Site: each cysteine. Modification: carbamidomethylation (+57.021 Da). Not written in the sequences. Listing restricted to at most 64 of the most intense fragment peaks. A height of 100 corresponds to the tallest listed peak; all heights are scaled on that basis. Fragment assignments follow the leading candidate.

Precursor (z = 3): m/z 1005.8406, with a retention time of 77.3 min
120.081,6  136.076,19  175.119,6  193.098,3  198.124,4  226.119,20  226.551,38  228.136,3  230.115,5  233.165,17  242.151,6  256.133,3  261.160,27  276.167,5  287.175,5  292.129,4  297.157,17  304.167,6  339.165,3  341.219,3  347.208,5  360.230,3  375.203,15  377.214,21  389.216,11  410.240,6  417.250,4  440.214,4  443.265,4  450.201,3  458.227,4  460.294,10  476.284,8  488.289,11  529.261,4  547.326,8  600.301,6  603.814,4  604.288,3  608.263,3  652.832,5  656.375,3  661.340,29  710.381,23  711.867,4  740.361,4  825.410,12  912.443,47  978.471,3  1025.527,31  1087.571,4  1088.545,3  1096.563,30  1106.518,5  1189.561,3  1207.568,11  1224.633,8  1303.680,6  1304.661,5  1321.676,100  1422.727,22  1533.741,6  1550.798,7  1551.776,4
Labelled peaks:
120.081: imm. F
136.076: imm. Y
175.119: y1
198.124: internal PQ-CO
226.119: internal PQ
228.136: internal VGA
230.115: internal QT
233.165: a2
261.160: b2
276.167: y2
292.129: internal YQ
297.157: internal PQA
304.167: internal FVG
360.230: b3
375.203: internal FVGA
377.214: y3
410.240: internal PQAL
417.250: b4
450.201: internal TGYQ
458.227: internal PASTT
460.294: a5
476.284: y4
488.289: b5
529.261: internal PASTTA
547.326: y5
603.814: y11-H2O^2
652.832: y12-NH3^2
656.375: b7
661.340: y12^2
710.381: y6
711.867: y13^2
825.410: y7
912.443: y8
1025.527: y9
1087.571: b12
1096.563: y10
1207.568: y24-NH3^2
1224.633: y11
1303.680: y12-H2O
1304.661: y12-NH3
1321.676: y12
1422.727: y13
1533.741: y14-NH3
1550.798: y14
Peptide matches:
#1 IFVGAPASTTAAGTGYQTPQALSDYAVTTR (0.99)
Calculated monoisotopic mass: 3014.4985 Da
Bonds covered: 20 of 29
Source protein: chitinase (FOMPIDRAFT_97135, S8E6T2)
Measured neutral mass: 3014.500 Da

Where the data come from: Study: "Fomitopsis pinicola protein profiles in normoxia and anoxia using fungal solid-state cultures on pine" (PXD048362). This one is from Fomitopsis pinicola. Digestion protease: trypsin. These spectra were measured on Orbitrap Exploris 480.